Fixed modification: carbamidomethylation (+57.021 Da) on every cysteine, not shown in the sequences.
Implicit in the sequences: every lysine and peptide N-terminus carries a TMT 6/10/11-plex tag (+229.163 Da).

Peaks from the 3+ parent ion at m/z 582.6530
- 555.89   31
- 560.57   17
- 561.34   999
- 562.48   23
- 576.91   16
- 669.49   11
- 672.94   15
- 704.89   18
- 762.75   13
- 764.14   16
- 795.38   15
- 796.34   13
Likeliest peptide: no peptide assigned
Precursor neutral mass: 1744.937 Da

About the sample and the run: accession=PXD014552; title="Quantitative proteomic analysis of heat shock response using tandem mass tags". Organism: Saccharomyces cerevisiae. Reduction (TCEP), alkylation (iodoacetamide), chloroform-methanol cleanup, trypsin digestion, Sep-Pak desalting, TMT 2-plex labelling, basic-pH C18 fractionation into super-fractions, nano-LC C18 on Orbitrap Fusion/Lumos with CID MS2 ion trap and SPS-HCD MS3 (multinotch). Sample details: run type: fraction series; method: TMT 2-plex, multinotch SPS-MS3, Orbitrap Fusion; fraction: fraction 6. Fragment tolerance: 0.5 m/z.